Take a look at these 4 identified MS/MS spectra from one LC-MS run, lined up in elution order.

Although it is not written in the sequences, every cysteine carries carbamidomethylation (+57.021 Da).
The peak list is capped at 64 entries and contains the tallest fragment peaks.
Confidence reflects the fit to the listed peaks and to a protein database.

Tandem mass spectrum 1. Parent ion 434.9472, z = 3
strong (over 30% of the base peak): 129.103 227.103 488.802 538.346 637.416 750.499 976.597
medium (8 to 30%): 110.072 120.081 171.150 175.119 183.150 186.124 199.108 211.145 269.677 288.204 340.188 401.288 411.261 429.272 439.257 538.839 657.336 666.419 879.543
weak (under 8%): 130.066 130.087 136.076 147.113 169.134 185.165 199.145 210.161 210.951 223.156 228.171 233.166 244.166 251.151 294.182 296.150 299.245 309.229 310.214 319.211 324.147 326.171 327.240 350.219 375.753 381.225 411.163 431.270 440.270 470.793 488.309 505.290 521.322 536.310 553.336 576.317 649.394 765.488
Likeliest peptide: KVVPQ[Deamidated]LVHILR - 99%
Monoisotopic mass: 1301.8183 Da
Precursor error: +1.1 ppm
Matched intensity: 73%
Annotation:
y1: 175.119
y2: 288.204
y3: 401.288
y4: 538.346
y4(2+): 269.677
y5: 637.416
y5(2+): 319.211
y6: 750.499
y6(2+): 375.753
y7: 879.543
y7(2+): 440.270
y8: 976.597
y8(2+): 488.802
b2: 228.171
b3: 327.240
b5: 553.336
b6: 666.419
b7: 765.488
y4-NH3: 521.322
b2-H2O: 210.161
b2-NH3: 211.145
b3-H2O: 309.229
b3-NH3: 310.214
b5-NH3: 536.310
b6-NH3: 649.394
a3: 299.245
precursor-NH3(3+): 429.272
internal VV-CO: 171.150
internal PQ[Deamidated]-CO: 199.108
internal VV: 199.145
internal HI-CO: 223.156
internal PQ[Deamidated]: 227.103
internal HI: 251.151
internal VPQ[Deamidated]: 326.171
internal PQ[Deamidated]L: 340.188
internal LVH: 350.219
internal VPQ[Deamidated]L: 439.257
internal PQ[Deamidated]LVH: 576.317
H immonium: 110.072

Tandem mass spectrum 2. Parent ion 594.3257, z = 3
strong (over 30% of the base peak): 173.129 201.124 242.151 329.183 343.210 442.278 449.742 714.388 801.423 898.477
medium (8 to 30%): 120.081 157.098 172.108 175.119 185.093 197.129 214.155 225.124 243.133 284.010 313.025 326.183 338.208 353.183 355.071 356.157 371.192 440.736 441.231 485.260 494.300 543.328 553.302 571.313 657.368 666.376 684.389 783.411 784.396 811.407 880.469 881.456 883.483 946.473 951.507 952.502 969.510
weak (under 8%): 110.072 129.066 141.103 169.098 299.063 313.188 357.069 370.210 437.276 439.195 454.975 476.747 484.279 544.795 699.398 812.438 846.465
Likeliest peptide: SLQLQ[Deamidated]LQAPSGNTVPAR - 98%
Monoisotopic mass: 1779.9479 Da
Precursor error: +4.1 ppm
Matched intensity: 83%
Annotation:
y1: 175.119
y3: 343.210
y3(2+): 172.108
y4: 442.278
y5: 543.328
y6: 657.368
y7: 714.388
y8: 801.423
y9: 898.477
y9(2+): 449.742
y10: 969.510
y10(2+): 485.260
b2: 201.124
b3: 329.183
b5: 571.313
b6: 684.389
b8: 883.483
y3-NH3: 326.183
y8-H2O: 783.411
y8-NH3: 784.396
y9-H2O: 880.469
y9-NH3: 881.456
y9-H2O(2+): 440.736
y9-NH3(2+): 441.231
y10-H2O: 951.507
y10-NH3(2+): 476.747
b5-H2O: 553.302
b6-H2O: 666.376
a2: 173.129
internal AP-CO: 141.103
internal PS-CO: 157.098
internal AP: 169.098
internal PS: 185.093
internal VP: 197.129
internal LQ-CO: 214.155
internal LQ: 242.151
internal LQ[Deamidated]: 243.133
internal LQA: 313.188
internal PSGN: 356.157
internal QLQ[Deamidated]: 371.192
internal LQLQ[Deamidated]: 484.279

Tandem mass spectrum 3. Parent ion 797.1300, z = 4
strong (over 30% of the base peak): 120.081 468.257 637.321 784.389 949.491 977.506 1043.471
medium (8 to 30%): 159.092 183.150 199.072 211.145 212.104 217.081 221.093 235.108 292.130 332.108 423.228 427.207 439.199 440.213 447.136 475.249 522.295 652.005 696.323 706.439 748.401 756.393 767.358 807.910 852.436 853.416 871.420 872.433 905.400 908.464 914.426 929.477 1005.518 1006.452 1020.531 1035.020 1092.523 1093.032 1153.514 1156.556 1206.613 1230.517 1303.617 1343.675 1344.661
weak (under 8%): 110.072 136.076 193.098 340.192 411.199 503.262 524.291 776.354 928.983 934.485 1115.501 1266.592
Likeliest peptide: [Acetyl]-LGPDVDFSEDDPLEATVHWAPPTWPSHK - 90%
Monoisotopic mass: 3184.4778 Da
Precursor error: +4.1 ppm
Matched intensity: 42%
Annotation:
y4: 468.257
y7: 852.436
y8: 949.491
y8(2+): 475.249
y9: 1020.531
y10: 1206.613
y11: 1343.675
y14(2+): 807.910
y15(2+): 872.433
y16(2+): 928.983
y17(2+): 977.506
y17(3+): 652.005
y18(2+): 1035.020
y19(2+): 1092.523
b23(2+): 1266.592
internal PL-CO: 183.150
internal SE-H2O: 199.072
internal PL: 211.145
internal SE: 217.081
internal FS: 235.108
internal SED: 332.108
internal SEDD: 447.136
H immonium: 110.072
F immonium: 120.081
W immonium: 159.092
y16(2+) 13C: 929.477
y19(2+) 13C: 1093.032

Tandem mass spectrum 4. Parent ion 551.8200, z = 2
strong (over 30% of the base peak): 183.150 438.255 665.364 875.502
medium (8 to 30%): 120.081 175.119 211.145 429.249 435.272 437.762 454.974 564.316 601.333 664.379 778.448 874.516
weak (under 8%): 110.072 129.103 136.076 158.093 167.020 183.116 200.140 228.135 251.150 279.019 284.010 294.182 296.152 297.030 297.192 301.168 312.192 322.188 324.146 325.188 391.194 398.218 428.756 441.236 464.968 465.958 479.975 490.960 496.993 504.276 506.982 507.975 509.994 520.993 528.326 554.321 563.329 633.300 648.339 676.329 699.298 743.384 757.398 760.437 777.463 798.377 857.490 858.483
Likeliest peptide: GGLPITQ[Deamidated]LFR - 99%
Monoisotopic mass: 1101.6182 Da
Precursor error: +6.5 ppm
Matched intensity: 71%
Annotation:
y1: 175.119
y2: 322.188
y3: 435.272
y4: 564.316
y5: 665.364
y6: 778.448
y7: 875.502
y7(2+): 438.255
b3: 228.135
b4: 325.188
y1-NH3: 158.093
y5-NH3: 648.339
y6-H2O: 760.437
y7-H2O: 857.490
y7-H2O(2+): 429.249
a3: 200.140
a4: 297.192
internal LP-CO: 183.150
internal LP: 211.145
internal PIT-H2O: 294.182
internal PIT: 312.192
internal PITQ[Deamidated]: 441.236
internal PITQ[Deamidated]L: 554.321
F immonium: 120.081

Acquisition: The sample was taken from Homo sapiens. Digestion protease: trypsin. Tandem mass spectra were obtained by HCD.